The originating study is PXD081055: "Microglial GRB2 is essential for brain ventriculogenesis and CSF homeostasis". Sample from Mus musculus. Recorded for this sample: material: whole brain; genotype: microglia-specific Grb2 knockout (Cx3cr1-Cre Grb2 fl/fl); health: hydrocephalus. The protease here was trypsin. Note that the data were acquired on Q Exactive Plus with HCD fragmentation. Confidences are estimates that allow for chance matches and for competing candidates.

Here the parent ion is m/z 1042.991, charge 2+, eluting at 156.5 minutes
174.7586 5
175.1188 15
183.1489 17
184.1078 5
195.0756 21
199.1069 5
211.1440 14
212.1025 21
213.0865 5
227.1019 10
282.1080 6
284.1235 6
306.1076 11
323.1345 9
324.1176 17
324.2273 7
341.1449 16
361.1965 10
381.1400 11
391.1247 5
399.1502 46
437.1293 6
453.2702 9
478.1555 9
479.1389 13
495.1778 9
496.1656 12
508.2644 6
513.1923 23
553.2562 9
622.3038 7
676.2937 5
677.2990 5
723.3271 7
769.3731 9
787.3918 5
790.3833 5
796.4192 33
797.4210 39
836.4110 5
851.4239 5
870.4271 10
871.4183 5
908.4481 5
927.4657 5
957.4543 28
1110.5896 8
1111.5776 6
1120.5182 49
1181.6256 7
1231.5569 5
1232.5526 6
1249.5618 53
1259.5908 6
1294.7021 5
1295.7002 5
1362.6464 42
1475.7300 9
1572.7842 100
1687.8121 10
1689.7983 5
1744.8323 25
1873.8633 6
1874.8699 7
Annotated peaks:
175.1188  y1
361.1965  y2
508.2644  y3
622.3038  y4
769.3731  y5
870.4271  y6
957.4543  y7
1120.5182  y8
1249.5618  y9
1362.6464  y10
1475.7300  y11
1572.7842  y12
1687.8121  y13
1744.8323  y14
1873.8633  y15
212.1025  b2
341.1449  b3
513.1923  b5
723.3271  b7
836.4110  b8
1231.5569  y9-H2O
195.0756  b2-NH3
323.1345  b3-H2O
324.1176  b3-NH3
381.1400  b4-NH3
495.1778  b5-H2O
496.1656  b5-NH3
184.1078  a2
183.1489  int. PL-CO
199.1069  int. PE-CO
211.1440  int. PL
213.0865  int. DP
227.1019  int. PE
284.1235  int. PEG
324.2273  int. PLL
399.1502  int. PEGD
453.2702  int. PLLE
1232.5526  y9-H2O M+1
1874.8699  y15 M+1
Peptide: NPEGDPLLEYSTFNFWR
P(correct): 0.99
Theoretical neutral mass: 2083.9640 Da
Cleavages seen: 15 of 16
Species: Mus musculus
Order not fixed by the main ion series: N1-P2